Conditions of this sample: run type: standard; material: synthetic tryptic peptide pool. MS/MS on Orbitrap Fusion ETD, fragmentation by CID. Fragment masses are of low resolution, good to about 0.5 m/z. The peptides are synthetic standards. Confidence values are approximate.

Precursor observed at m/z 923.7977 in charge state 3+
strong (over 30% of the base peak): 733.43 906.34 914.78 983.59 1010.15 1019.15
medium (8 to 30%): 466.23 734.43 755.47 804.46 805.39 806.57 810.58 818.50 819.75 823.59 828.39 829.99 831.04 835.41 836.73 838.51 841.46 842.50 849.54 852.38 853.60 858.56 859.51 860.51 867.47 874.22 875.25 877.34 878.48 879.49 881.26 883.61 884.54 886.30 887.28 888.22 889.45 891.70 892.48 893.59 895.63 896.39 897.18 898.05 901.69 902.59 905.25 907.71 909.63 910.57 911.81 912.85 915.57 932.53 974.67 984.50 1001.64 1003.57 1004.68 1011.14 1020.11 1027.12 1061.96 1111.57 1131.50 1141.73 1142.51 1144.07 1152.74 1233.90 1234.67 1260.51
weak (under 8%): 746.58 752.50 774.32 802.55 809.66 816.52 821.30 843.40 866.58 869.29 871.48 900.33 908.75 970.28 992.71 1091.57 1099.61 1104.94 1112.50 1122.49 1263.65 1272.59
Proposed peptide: GFLQLHGVDGSPGMLEQAQAPGLYQR
ID confidence: strong, 90%
Molecular formula: C122H189N35O37S; Precursor mass error: +0.3 ppm; Stretches of unproven order: G1-V8, D9-S11, P12-L15, P21-L23, Y24-R26
Annotated peaks: 466.23 = y3+; 733.43 = y6+; 734.43 = y6+ isotope; 746.58 = b15-H2O++; 755.47 = b15++; 804.46 = y7+; 805.39 = y7+ isotope; 829.99 = y15++; 852.38 = b8+; 932.53 = y8+; 983.59 = b19++; 1003.57 = y9+; 1010.15 = b20-H2O++; 1019.15 = b20++; 1111.57 = b11+; 1112.50 = b11+ isotope; 1131.50 = y10+; 1152.74 = b23++; 1260.51 = y11+